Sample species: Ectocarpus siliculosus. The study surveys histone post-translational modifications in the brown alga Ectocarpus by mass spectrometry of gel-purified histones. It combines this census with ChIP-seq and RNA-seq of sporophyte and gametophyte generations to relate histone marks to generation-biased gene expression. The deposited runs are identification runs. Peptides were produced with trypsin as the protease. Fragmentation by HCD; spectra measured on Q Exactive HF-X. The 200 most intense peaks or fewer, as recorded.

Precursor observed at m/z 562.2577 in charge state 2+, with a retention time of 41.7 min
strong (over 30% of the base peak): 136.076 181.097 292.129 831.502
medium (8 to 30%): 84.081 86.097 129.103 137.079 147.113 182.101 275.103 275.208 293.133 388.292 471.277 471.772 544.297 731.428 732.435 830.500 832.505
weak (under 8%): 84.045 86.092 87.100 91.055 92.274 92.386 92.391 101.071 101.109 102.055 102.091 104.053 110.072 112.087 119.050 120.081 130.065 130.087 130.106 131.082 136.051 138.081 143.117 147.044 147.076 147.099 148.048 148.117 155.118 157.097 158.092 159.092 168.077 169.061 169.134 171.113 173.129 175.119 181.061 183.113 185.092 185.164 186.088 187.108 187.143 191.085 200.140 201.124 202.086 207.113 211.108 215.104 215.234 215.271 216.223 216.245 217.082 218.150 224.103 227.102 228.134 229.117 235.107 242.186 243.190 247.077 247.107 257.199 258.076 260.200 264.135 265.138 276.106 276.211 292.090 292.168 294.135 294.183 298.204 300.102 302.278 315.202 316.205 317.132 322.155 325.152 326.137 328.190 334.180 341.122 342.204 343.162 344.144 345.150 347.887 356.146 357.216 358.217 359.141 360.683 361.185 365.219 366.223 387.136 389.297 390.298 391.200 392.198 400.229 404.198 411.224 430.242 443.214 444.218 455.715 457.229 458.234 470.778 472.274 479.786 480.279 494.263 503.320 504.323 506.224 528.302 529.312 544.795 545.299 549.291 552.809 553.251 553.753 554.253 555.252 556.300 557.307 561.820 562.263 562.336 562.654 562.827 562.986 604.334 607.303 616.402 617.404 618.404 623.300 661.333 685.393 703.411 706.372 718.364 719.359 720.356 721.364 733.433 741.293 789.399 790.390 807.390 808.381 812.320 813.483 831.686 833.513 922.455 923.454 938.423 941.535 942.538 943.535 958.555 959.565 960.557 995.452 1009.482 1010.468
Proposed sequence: QGMSPEEAFK [strong, 90%]
Mods: none; Elemental formula: C48H74N12O17S; Bonds covered: 9 of 9; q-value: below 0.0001; Species: Ectocarpus siliculosus; Observed mass: 1122.501 Da
Peak identities:
ion	m/z
imm(E-H2O)	84.045
imm(K-NH3)	84.081
a1	101.071
imm(K)	101.109
imm(E)	102.055
imm(M)	104.053
imm(F)	120.081
y1-H2O	129.103
y1-NH3	130.087
y1-H2O 13C	130.106
y1	147.113
y1 13C	148.117
a2	158.092
b2-H2O	168.077
b2-NH3	169.061
b2	186.088
y2	294.183
b3-NH3	300.102
b3	317.132
y6++	360.683
y6++ 13C	361.185
y3	365.219
b4-NH3	387.136
y7++	404.198
y4	494.263
parent-H2O++	553.251
parent-H2O++ 13C	553.753
parent-H2O++ 13C2	554.253
parent++	562.263
y5	623.300
y6	720.356
y6 13C	721.364
b7-H2O	741.293
y7	807.390
b8-H2O	812.320
y8	938.423
y9	995.452
Looks chimeric with: YQVDIDLKK/2 at m/z 561.31, with y2 275.208, b2 292.129, y3 388.292, b3 391.200, y4 503.320, b4 506.224, y5 616.402, y6 731.428, y7 830.500, y8 958.555